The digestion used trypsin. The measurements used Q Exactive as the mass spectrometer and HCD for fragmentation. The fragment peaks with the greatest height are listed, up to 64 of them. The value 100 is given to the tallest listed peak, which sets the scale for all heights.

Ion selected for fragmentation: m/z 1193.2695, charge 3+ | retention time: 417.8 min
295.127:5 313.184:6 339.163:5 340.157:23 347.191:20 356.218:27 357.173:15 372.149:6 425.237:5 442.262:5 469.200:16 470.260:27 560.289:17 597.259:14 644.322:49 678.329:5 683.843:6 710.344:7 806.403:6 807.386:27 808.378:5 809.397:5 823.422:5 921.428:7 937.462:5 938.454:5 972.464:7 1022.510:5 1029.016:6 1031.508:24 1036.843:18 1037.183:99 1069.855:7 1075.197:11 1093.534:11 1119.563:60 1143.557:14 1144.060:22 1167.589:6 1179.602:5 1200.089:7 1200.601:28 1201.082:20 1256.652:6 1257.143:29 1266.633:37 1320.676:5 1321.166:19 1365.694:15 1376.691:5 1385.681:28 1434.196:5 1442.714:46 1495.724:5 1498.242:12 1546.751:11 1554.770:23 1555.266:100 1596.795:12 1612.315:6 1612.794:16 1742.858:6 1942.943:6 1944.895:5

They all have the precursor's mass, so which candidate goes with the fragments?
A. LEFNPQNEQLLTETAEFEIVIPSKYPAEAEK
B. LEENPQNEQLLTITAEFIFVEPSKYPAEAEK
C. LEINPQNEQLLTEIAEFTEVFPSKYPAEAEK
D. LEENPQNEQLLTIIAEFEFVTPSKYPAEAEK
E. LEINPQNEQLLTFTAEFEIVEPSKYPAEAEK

Best fit: C
Count of matched b and y ions: 6 for A, 7 for B, 19 for C, 9 for D and 15 for E.

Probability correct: 0.99
Peak assignments: [(313.184, "PSK internal"), (339.163, "EIN-H2O internal"), (347.191, "y3"), (356.218, "b3"), (357.173, "EIN internal"), (372.149, "QNE internal"), (442.262, "a4"), (469.200, "PQNE internal"), (470.260, "b4"), (560.289, "y10++"), (597.259, "PQNEQ internal"), (644.322, "y6"), (710.344, "PQNEQL internal"), (807.386, "y7"), (921.428, "b8-NH3"), (938.454, "b8"), (1022.510, "y9"), (1119.563, "y10"), (1143.557, "y20++"), (1144.060, "y20++ iso1"), (1179.602, "b10"), (1200.089, "y21++"), (1256.652, "y22++"), (1266.633, "y11"), (1320.676, "y23++"), (1365.694, "y12"), (1376.691, "b12-NH3"), (1554.770, "y27++"), (1742.858, "y15"), (1942.943, "y17")]